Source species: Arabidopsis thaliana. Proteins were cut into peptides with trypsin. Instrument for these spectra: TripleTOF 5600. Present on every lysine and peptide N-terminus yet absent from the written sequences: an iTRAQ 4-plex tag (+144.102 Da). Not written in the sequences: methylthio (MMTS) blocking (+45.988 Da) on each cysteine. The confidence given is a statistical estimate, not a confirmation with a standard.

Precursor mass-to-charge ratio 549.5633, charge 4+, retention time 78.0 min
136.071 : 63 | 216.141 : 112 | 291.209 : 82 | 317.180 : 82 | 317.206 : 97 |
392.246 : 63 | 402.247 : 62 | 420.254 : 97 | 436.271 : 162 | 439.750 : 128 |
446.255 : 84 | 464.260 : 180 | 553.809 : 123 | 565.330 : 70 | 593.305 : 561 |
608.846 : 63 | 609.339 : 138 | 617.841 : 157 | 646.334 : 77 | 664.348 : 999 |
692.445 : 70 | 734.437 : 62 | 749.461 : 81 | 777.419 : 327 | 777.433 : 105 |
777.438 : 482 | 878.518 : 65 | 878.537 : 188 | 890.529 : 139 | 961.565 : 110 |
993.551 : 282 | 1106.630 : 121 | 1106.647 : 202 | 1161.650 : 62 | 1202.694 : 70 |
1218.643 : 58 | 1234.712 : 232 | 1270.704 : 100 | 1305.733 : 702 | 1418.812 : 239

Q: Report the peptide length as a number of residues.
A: Residues: 16.

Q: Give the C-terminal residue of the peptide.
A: Lysine, symbol K.

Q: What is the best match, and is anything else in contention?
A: ATFEALIAQLDGEKEK
Chance of being right: 0.99

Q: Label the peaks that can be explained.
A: 420.254 -> y2+ +EK, 692.445 -> y3+ +K, 878.518 -> y5+ +GE, 993.551 -> y6+ +D, 1106.630 -> y7+ +L, 553.809 -> y7++, 1234.712 -> y8+ +Q, 617.841 -> y8++, 1305.733 -> y9+ +A, 1418.812 -> y10+ +I, 464.260 -> b3+ +ATF, 593.305 -> b4+ +E, 664.348 -> b5+ +A, 777.433 -> b6+ +L, 961.565 -> b8+ +IA, 1202.694 -> b10+ +QL, 402.247 -> y2-H2O+, 608.846 -> y8-H2O++, 609.339 -> y8-NH3++, 446.255 -> b3-H2O+, 646.334 -> b5-H2O+, 436.271 -> a3+

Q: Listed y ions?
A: y2, y3, y5, y6, y7, y8, y9 and y10.

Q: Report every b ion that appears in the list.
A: b3, b4, b5, b6, b8 and b10.

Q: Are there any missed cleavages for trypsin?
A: The count is 1, after K14.